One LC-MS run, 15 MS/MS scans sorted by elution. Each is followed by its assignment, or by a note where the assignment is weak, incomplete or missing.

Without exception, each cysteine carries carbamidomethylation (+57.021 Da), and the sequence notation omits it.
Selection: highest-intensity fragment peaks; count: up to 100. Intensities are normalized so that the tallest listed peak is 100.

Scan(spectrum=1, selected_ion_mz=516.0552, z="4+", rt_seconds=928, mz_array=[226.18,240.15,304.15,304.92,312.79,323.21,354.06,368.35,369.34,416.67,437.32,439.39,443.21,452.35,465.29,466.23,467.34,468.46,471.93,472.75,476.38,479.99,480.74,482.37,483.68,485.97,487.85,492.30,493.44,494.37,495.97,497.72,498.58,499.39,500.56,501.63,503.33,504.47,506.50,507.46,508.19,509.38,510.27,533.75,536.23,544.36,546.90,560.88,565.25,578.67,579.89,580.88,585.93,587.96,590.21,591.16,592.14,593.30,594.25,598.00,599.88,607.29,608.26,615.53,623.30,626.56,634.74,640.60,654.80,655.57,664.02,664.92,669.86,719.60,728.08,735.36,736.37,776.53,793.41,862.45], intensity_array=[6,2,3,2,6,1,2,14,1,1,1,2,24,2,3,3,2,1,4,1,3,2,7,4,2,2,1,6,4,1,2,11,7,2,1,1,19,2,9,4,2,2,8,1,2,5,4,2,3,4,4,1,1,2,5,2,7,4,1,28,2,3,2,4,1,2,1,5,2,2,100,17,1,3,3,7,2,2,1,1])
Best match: AAKPAAPQPAAPKPAAPKPGPK
ID confidence: almost certain
Modifications: none
Chemical formula: C95H157N27O24
Mass error: +1.1 ppm
Peak identities:
ion	m/z
y11^2+	544.36
y13^2+	615.53
y14^2+	664.02
y15^2+	728.08
y19^3+	598.00
b6	510.27
b7	607.29
b8	735.36
b6-18	492.30
b4 or b8^2+	368.35
y14^3+ or b10-18^2+	443.21
b8 M+1	736.37

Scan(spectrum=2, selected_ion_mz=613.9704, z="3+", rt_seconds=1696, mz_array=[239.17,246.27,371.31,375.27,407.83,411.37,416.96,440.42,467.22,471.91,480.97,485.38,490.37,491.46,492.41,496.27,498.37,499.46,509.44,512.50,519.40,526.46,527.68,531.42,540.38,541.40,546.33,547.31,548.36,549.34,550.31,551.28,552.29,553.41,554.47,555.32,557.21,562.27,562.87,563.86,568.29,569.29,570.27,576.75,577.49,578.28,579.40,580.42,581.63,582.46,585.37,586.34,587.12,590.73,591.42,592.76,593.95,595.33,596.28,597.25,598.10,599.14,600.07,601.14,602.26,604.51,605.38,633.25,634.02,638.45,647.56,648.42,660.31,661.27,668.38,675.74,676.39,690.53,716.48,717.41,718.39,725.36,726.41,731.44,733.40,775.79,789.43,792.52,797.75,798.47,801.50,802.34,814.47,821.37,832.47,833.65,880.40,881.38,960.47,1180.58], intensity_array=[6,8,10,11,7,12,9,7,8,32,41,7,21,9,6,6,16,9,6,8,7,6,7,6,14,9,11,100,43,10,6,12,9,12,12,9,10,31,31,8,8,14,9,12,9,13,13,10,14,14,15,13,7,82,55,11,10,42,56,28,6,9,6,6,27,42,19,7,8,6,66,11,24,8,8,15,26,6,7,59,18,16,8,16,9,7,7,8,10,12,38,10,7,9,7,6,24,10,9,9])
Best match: THIEHITQYGIGN(deam)EAR
ID confidence: almost certain
Modifications: deamidation on N13
Chemical formula: C79H122N24O27
Mass error: -1.0 ppm
Peak identities:
ion	m/z
y2	246.27
y3	375.27
y4	490.37
y5	547.31
y6	660.31
y7	717.41
y8	880.40
y14^2+	801.50
b2	239.17
b6	731.44
b7	832.47
b7^2+	416.96
b8	960.47
b8^2+	480.97
b9^2+	562.27
b10	1180.58
b10^2+	590.73
b11^2+	647.56
b13^2+	733.40
b7-18	814.47
b8-18^2+	471.91
b11-18^2+	638.45
y4 M+1	491.46
y5 M+1	548.36
y6 M+1	661.27
y7 M+1	718.39
y8 M+1	881.38

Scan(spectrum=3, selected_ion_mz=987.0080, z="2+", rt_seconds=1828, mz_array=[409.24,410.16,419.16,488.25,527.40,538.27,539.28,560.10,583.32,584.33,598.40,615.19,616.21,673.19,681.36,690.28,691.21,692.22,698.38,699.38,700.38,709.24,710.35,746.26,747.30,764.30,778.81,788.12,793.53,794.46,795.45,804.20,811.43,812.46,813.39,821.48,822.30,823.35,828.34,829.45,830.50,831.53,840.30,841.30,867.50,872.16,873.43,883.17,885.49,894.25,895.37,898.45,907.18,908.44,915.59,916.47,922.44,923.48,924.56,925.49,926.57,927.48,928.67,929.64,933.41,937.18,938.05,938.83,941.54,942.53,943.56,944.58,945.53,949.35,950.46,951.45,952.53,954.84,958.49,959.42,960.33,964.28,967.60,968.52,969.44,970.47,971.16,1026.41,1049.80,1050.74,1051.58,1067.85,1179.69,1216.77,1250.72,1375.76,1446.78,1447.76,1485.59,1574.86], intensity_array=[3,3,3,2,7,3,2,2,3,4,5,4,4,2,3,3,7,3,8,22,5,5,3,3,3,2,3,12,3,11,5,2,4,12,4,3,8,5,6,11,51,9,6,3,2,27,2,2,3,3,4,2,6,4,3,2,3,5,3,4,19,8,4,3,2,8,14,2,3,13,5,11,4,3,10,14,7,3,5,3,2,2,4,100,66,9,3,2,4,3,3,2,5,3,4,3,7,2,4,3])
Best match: TEPAPQVAQQEPVAPSRPA
ID confidence: highly likely
Modifications: none
Chemical formula: C85H137N25O29
Mass error: +0.0 ppm
Peak identities:
ion	m/z
y5	527.40
y6	598.40
y9	923.48
y12	1250.72
y15	1574.86
y15^2+	788.12
y17^2+	872.16
b9	922.44
b13	1375.76
b14	1446.78
b18^2+	942.53
b8 or y8	794.46
y9 M+1	924.56
b14 M+1	1447.76

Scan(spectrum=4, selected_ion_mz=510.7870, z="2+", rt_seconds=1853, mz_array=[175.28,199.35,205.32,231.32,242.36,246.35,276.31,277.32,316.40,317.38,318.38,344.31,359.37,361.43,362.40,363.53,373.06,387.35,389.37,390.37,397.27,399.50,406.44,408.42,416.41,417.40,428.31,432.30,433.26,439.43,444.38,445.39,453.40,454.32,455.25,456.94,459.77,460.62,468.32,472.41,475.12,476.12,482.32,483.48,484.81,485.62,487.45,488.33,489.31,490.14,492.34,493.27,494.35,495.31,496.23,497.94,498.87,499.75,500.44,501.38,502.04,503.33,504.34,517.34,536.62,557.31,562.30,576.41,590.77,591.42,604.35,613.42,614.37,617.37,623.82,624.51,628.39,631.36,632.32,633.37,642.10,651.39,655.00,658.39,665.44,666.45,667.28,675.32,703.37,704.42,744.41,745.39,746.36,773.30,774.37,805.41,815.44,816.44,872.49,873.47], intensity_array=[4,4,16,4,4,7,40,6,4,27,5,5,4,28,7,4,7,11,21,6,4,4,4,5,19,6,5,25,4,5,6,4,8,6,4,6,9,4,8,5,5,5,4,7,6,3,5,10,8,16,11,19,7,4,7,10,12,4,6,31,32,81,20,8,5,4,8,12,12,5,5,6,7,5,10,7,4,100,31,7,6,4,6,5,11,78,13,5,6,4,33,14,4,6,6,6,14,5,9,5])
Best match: FGALQSVAAR isolated at M+1
ID confidence: almost certain
Modifications: none
Chemical formula: C45H74N14O13
Peak identities:
ion	m/z
y1	175.28
y2	246.35
y3	317.38
y4	416.41
y5	503.33
y6	631.36
y7	744.41
y8	815.44
y9	872.49
b2	205.32
b3	276.31
b4	389.37
b5	517.34
b6	604.35
b5-17	500.44
a4	361.43
p-18^2+	501.38
b4 M+1	390.37
y4 M+1	417.40
y5 M+1	504.34
y6 M+1	632.32
y7 M+1	745.39
y8 M+1	816.44
y9 M+1	873.47

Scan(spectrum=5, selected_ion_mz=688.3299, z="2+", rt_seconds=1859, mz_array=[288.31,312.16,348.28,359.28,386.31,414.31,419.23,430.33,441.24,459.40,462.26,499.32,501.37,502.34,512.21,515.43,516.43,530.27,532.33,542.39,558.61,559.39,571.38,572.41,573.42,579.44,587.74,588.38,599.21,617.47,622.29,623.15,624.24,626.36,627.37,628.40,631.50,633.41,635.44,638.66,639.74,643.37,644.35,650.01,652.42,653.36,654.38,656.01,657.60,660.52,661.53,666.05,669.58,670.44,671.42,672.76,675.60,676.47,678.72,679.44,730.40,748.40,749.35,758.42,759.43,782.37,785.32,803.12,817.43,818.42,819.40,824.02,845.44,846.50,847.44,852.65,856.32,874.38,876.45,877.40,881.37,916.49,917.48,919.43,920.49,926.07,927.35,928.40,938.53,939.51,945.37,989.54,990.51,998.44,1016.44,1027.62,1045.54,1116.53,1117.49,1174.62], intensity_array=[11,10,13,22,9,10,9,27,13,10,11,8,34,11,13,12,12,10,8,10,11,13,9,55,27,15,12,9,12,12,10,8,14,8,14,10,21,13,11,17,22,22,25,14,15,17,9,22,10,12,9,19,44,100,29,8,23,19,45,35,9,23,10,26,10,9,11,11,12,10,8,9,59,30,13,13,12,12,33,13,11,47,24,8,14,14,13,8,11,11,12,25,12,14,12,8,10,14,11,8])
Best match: EEAEASDAAAAALR isolated at M+1
ID confidence: almost certain
Modifications: none
Chemical formula: C55H91N17O24
Peak identities:
ion	m/z
y2	288.31
y3	359.28
y4	430.33
y5	501.37
y6	572.41
y7	643.37
y8	758.42
y9	845.44
y10	916.49
y11	1045.54
y12	1116.53
b5	530.27
b9	874.38
b10	945.37
b11	1016.44
y7-17	626.36
b3-18	312.16
b4-18	441.24
b5-18	512.21
b6-18	599.21
b8-18	785.32
b9-18	856.32
b10-18	927.35
b11-18	998.44
p-18^2+	678.72
y5 M+1	502.34
y6 M+1	573.42
y8 M+1	759.43
y9 M+1	846.50
y10 M+1	917.48
y12 M+1	1117.49

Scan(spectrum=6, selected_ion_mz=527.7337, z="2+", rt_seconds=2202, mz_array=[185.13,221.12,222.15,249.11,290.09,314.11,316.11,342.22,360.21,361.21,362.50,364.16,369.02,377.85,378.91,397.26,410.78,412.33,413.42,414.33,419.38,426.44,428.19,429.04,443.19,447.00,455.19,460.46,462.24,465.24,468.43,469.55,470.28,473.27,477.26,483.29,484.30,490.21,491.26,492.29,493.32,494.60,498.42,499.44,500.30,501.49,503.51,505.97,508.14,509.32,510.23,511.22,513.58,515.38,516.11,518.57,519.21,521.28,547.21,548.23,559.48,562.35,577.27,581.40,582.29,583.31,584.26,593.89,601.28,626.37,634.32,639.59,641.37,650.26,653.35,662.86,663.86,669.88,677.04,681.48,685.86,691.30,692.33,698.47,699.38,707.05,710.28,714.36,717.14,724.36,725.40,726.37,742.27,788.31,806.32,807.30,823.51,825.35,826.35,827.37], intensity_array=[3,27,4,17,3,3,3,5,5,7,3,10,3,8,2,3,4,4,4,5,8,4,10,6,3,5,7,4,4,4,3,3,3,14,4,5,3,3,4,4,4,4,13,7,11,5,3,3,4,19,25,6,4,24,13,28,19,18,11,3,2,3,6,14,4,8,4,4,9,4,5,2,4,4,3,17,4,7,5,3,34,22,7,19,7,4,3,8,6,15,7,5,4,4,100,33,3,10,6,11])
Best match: TFDGSWADR
ID confidence: almost certain
Modifications: none
Chemical formula: C46H63N13O16
Mass error: +1.2 ppm
Peak identities:
ion	m/z
y2	290.09
y3	361.21
y4	547.21
y5	634.32
y6	691.30
y7	806.32
b2	249.11
b3	364.16
b5	508.14
y7-18	788.31
b5-18	490.21
a2	221.12
p-18^2+	518.57
y4 M+1	548.23
y6 M+1	692.33
y7 M+1	807.30

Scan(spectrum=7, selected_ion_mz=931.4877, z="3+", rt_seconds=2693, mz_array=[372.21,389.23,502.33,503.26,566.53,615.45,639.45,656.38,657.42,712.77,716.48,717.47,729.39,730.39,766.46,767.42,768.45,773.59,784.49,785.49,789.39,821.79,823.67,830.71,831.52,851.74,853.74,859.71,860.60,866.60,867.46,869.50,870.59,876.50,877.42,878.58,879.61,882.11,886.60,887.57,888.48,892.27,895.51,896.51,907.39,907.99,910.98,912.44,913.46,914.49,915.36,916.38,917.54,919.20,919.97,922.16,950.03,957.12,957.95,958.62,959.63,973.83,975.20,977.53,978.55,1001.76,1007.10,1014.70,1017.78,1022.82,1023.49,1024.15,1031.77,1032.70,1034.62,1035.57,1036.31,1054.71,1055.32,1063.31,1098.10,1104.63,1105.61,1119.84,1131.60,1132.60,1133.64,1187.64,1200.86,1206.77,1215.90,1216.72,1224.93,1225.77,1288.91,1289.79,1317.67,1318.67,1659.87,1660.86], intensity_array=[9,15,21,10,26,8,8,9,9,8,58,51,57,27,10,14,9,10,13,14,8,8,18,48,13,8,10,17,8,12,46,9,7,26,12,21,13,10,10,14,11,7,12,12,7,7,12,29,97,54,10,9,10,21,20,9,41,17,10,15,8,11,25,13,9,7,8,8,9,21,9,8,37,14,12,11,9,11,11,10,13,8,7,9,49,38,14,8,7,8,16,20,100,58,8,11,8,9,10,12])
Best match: ITKPLLLVHGEDDNNPGTFPLQSER isolated at M+2
ID confidence: highly likely
Other possibilities: ITKPLLLVHGEDDNN(deam)PGTFPLQSER isolated at M+1 (less likely)
Modifications: none
Chemical formula: C123H196N34O40
Peak identities, taking the likeliest candidate:
ion	m/z
y6	729.39
y7	876.50
y8	977.53
y9	1034.62
y10	1131.60
y10^2+	566.53
y17^2+	957.12
y19^2+	1063.31
y20^2+	1119.84
y22^2+	1224.93
y23^2+	1288.91
b8	878.58
b13^2+	716.48
b14^2+	773.59
b15	1659.87
b15^2+	830.71
b17^2+	907.39
b19^2+	1031.77
b22^2+	1200.86
y4-17	502.33
y23^3+ or y15^2+	859.71
b10-18 or y19-17^2+	1054.71
y6 M+1	730.39
y7 M+1	877.42
b8 M+1	879.61
y8 M+1	978.55
y10 M+1	1132.60
b15 M+1	1660.86

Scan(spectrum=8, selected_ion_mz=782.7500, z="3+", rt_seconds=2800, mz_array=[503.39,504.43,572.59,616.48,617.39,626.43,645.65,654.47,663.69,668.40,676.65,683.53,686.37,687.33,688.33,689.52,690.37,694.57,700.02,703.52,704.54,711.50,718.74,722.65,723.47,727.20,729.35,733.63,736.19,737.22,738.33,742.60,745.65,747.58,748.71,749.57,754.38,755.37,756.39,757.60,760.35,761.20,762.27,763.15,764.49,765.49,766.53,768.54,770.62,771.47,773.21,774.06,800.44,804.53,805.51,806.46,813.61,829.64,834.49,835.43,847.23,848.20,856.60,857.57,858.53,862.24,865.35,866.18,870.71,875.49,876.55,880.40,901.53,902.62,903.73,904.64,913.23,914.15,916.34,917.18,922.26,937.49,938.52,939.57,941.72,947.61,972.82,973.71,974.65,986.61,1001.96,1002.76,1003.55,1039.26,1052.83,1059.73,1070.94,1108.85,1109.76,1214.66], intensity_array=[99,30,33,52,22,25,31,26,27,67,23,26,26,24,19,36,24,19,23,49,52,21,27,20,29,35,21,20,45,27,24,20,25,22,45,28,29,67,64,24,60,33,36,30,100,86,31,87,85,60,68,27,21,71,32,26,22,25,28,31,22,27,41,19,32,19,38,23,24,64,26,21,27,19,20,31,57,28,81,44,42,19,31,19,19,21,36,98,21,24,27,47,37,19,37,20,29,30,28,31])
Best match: KLTPANYIGNAAQQATSLPHHL isolated at M+1
ID confidence: almost certain
Modifications: none
Chemical formula: C104H165N31O31
Peak identities:
ion	m/z
y4	503.39
y5	616.48
y6	703.52
y7	804.53
y8	875.49
y13^2+	694.57
y20^2+	1052.83
b8	901.53
b11^2+	572.59
b12	1214.66
b14^2+	736.19
b18^2+	922.26
b20^2+	1039.26
y9-17	986.61
y4 M+1	504.43
y5 M+1	617.39
y7 M+1	805.51
y8 M+1	876.55
b8 M+1	902.62

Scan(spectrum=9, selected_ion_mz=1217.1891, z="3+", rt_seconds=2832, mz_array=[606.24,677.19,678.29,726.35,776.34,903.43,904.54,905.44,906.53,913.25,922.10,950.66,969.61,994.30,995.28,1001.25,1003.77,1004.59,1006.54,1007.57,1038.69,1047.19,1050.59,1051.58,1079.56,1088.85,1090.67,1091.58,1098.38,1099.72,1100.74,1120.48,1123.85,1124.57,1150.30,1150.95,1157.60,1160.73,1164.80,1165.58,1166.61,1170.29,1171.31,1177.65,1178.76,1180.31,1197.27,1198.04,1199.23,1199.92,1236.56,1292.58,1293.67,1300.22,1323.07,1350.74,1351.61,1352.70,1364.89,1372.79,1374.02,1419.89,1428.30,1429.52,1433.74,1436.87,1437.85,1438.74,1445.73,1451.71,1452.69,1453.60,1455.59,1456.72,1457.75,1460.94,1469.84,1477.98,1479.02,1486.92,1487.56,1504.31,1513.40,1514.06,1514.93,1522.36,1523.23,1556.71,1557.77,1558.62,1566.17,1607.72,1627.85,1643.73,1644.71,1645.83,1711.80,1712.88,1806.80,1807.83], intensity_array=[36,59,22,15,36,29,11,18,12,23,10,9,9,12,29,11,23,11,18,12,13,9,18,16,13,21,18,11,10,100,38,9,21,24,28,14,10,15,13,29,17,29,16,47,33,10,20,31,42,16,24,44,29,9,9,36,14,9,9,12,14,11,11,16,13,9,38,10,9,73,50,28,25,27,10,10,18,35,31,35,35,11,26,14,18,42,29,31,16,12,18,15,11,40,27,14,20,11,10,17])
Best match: RVDTCAAEFDANTPYM(ox)YSTYDGNTEVAATNER isolated at M+1
ID confidence: about even
Peak identities:
ion	m/z
y15	1627.85
y17^2+	969.61
y19^2+	1099.72
y20^2+	1150.30
y23^2+	1300.22
y24^2+	1374.02
b8	903.43
b9	1050.59
b10	1165.58
b11	1236.56
b12	1350.74
b13	1451.71
b13^2+	726.35
b15	1711.80
b13-18	1433.74
b28-18^2+	1556.71
b8 M+1	904.54
b10 M+1	1166.61
b12 M+1	1351.61
b13 M+1	1452.69
b15 M+1	1712.88

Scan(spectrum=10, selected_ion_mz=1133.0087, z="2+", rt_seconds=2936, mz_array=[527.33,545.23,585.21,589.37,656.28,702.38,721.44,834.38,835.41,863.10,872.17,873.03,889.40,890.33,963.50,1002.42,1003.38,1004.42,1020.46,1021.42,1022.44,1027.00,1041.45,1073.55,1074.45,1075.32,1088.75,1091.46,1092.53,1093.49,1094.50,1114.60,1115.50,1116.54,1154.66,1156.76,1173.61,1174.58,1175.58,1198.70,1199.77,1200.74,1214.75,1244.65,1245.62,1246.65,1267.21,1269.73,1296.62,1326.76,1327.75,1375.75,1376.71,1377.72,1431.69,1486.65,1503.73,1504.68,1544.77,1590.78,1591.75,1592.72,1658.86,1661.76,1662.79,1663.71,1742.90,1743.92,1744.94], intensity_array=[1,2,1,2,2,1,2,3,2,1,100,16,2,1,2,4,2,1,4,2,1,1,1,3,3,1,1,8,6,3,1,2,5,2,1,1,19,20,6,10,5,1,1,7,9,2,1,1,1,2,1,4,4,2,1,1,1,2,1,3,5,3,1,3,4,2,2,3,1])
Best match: ECEALASQMAPLELNSEDEK isolated at M+1
ID confidence: highly likely
Modifications: only the fixed ones
Chemical formula: C92H150N24O38S2
Peak identities:
ion	m/z
y6	721.44
y7	834.38
y8	963.50
y10	1173.61
y11	1244.65
y12	1375.75
y14	1590.78
y15	1661.76
b9	1020.46
b10	1091.46
b9-18	1002.42
b10-18	1073.55
y7 M+1	835.41
b9 M+1	1021.42
b10 M+1	1092.53
y12 M+1	1376.71

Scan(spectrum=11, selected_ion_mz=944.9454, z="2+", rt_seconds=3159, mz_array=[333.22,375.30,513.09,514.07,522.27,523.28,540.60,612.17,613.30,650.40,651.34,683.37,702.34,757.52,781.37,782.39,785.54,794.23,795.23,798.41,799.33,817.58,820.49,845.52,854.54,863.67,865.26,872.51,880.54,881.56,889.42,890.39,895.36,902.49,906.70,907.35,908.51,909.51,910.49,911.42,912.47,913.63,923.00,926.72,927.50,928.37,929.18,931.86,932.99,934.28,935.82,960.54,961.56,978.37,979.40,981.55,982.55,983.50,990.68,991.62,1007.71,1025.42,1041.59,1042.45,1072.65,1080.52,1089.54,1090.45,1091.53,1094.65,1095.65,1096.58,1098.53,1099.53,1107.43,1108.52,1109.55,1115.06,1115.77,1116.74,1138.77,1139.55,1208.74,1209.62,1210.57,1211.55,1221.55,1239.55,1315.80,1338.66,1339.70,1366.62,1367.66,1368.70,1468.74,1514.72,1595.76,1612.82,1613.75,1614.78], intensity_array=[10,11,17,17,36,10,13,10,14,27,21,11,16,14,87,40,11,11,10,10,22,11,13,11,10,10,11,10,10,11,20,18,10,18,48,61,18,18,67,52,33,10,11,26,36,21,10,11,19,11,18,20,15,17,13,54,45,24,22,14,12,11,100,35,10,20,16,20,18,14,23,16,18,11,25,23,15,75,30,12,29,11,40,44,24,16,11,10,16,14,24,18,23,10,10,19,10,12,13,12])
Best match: TFATEEDLAEMQFVTR isolated at M+1
ID confidence: almost certain
Modifications: none
Chemical formula: C82H126N20O29S
Peak identities:
ion	m/z
y3	375.30
y4	522.27
y5	650.40
y6	781.37
y7	910.49
y8	981.55
y9	1094.65
y10	1209.62
y11	1338.66
y14^2+	820.49
b7	794.23
b8	907.35
b9	978.37
b10	1107.43
b12	1366.62
b14	1612.82
b8-18	889.42
b10-18	1089.54
y4 M+1	523.28
y6 M+1	782.39
b8 M+1	908.51
b9 M+1	979.40
y10 M+1	1210.57
b14 M+1	1613.75

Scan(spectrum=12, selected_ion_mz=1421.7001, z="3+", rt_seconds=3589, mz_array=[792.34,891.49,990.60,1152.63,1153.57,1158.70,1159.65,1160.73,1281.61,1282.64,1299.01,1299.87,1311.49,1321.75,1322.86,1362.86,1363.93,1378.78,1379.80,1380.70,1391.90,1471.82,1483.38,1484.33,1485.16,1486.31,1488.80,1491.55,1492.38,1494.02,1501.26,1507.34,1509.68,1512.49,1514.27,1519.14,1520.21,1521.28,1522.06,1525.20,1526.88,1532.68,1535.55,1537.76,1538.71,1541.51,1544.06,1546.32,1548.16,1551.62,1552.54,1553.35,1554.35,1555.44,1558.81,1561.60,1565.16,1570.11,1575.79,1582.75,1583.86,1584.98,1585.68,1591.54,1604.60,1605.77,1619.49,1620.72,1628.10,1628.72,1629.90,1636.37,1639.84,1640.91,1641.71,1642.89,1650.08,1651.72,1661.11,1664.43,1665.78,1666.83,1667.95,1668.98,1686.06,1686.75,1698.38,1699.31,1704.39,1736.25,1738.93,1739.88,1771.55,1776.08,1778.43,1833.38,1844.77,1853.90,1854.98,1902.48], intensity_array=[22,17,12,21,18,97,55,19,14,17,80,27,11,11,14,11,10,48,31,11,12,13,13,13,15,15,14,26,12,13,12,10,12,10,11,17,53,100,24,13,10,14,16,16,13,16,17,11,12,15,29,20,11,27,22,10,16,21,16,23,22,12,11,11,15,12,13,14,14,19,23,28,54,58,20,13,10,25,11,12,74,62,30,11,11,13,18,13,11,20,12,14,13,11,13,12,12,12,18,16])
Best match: DKPYSYLWVEGAQQPALEANFDVGGFGYPAVVAFNPSEK isolated at M+2
ID confidence: more likely than not
Other possibilities: DKPYSYLWVEGAQQPALEAN(deam)FDVGGFGYPAVVAFNPSEK isolated at M+1 (less likely)
Peak identities, taking the likeliest candidate:
ion	m/z
y7	792.34
y8	891.49
y9	990.60
y11	1158.70
y12	1321.75
y13	1378.78
y15	1582.75
y16	1639.84
y17	1738.93
y18	1853.90
y25^2+	1299.01
y26^2+	1362.86
y30^2+	1555.44
b9	1152.63
b10	1281.61
b13	1537.76
b14	1665.78
b28^2+	1552.54
b30^2+	1636.37
b31^2+	1686.06
b9 M+1	1153.57
y11 M+1	1159.65
y13 M+1	1379.80
b13 M+1	1538.71
y15 M+1	1583.86
y16 M+1	1640.91
b14 M+1	1666.83
y17 M+1	1739.88

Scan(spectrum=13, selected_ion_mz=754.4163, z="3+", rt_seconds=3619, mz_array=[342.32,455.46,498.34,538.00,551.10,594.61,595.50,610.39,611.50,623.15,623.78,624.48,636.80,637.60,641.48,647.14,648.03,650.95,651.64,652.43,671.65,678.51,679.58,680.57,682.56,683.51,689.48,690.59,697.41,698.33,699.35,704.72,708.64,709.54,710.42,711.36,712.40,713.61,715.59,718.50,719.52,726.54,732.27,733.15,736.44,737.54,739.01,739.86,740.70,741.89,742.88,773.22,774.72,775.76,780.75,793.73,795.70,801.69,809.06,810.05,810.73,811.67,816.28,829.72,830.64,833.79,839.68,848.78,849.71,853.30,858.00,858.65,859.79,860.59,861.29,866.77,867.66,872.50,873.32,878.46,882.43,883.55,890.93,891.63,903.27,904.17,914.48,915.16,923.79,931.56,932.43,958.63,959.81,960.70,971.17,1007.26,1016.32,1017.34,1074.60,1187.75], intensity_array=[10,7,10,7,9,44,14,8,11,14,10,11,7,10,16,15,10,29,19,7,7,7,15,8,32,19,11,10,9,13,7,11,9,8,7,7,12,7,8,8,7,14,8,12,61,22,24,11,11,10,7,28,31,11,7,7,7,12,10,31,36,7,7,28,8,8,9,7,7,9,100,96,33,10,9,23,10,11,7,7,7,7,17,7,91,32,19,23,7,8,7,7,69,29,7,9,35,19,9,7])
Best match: DLLLSVAALAEAASGLPAHGQ(deam)VR isolated at M+1
ID confidence: more likely than not
Peak identities:
ion	m/z
y16^2+	774.72
y17^2+	810.73
y19^2+	903.27
y20^2+	959.81
y21^2+	1016.32
b3	342.32
b4	455.46
b6	641.48
b7	712.40

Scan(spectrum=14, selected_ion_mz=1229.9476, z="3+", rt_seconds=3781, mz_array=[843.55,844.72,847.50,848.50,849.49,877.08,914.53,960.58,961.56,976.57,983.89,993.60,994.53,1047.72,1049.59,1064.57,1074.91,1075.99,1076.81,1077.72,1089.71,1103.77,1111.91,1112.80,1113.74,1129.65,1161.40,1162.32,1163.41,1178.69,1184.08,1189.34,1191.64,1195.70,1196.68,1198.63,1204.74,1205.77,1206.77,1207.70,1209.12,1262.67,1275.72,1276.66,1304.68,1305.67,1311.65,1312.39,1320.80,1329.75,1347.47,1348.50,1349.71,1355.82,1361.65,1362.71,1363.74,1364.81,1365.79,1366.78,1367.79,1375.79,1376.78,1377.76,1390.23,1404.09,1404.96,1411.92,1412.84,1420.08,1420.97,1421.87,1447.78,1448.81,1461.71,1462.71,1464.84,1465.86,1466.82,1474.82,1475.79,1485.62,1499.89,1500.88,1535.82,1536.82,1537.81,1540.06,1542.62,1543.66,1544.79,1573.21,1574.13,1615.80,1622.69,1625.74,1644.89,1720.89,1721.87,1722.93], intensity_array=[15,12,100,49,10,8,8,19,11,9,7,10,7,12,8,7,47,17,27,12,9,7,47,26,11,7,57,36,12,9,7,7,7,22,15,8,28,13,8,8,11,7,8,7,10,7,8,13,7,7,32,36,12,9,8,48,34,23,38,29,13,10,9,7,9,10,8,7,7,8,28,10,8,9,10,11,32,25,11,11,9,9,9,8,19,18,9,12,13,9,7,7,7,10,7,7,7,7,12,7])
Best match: FNELVNYIAMGIVAGQNVQYVSADEIPAEVFER isolated at M+2
ID confidence: highly likely
Modifications: none
Chemical formula: C166H253N41O52S
Peak identities:
ion	m/z
y7	847.50
y8	960.58
y9	1089.71
y10	1204.74
y11	1275.72
y12	1362.71
y13	1461.71
y15^2+	877.08
y18^2+	1047.72
y20^2+	1111.91
y21^2+	1161.40
y24^2+	1311.65
y25^2+	1347.47
y26^2+	1404.09
y27^2+	1485.62
y28^2+	1542.62
b8	993.60
b9	1064.57
b10	1195.70
b12	1365.79
b13	1464.84
b14	1535.82
b16	1720.89
b8-17	976.57
b13-17	1447.78
y7 M+1	848.50
y8 M+1	961.56
b8 M+1	994.53
b10 M+1	1196.68
y10 M+1	1205.77
y11 M+1	1276.66
b12 M+1	1366.78
b13-17 M+1	1448.81
y13 M+1	1462.71
b13 M+1	1465.86
b14 M+1	1536.82

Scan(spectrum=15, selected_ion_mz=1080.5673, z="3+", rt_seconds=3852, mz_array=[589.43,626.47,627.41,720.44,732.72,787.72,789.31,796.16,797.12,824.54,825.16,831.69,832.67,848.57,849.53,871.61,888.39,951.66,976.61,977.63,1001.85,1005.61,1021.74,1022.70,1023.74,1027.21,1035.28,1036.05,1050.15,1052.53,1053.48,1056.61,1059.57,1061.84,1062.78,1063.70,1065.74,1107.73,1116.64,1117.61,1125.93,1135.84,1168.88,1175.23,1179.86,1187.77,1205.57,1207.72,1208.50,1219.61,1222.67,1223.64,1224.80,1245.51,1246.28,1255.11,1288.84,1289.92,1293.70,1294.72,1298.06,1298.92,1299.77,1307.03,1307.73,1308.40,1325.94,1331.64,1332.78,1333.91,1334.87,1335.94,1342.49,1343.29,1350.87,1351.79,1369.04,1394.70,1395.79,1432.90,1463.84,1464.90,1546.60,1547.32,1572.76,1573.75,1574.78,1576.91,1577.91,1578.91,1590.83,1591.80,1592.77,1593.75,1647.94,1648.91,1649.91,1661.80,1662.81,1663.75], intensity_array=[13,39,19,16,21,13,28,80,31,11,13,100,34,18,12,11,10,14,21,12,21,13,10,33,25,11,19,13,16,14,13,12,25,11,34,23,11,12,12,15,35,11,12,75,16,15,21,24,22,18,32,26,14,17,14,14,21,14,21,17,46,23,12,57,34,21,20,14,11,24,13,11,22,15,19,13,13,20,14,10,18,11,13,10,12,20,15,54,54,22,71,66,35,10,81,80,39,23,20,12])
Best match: LEAQLAPANLLSEILAPVTADMQQMNTNLK isolated at M+2
ID confidence: more likely than not
Other possibilities: LEAQLAPAN(deam)LLSEILAPVTADMQQMNTNLK isolated at M+1 (less likely)
Peak identities, taking the likeliest candidate:
ion	m/z
y5	589.43
y6	720.44
y7	848.57
y8	976.61
y9	1107.73
y11	1293.70
y12	1394.70
y14	1590.83
y14^2+	796.16
y15	1661.80
y15^2+	831.69
y19^2+	1052.53
y24^2+	1307.03
y25^2+	1342.49
b6	626.47
b10	1021.74
b13	1350.87
b14	1463.84
b15	1576.91
b15^2+	789.31
b16	1647.94
b16^2+	824.54
b27^2+	1432.90
b29^2+	1546.60
y10-17	1205.57
y14-18	1572.76
y14-17	1573.75
b11-18	1116.64
y10 or y22^2+	1222.67
b6 M+1	627.41
y7 M+1	849.53
y8 M+1	977.63
y11 M+1	1294.72
b13 M+1	1351.79
y12 M+1	1395.79
b14 M+1	1464.90
y14-17 M+1	1574.78
b15 M+1	1577.91
y14 M+1	1591.80
b16 M+1	1648.91
y15 M+1	1662.81

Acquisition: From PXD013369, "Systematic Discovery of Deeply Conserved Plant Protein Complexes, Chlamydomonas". Material from Chlamydomonas reinhardtii was analysed. The sample: run type: fraction series; material: whole cells; fraction: 50. Proteins were digested with trypsin. Fragment ions were generated by CID. MS2 resolution: low (0.5 m/z tolerance).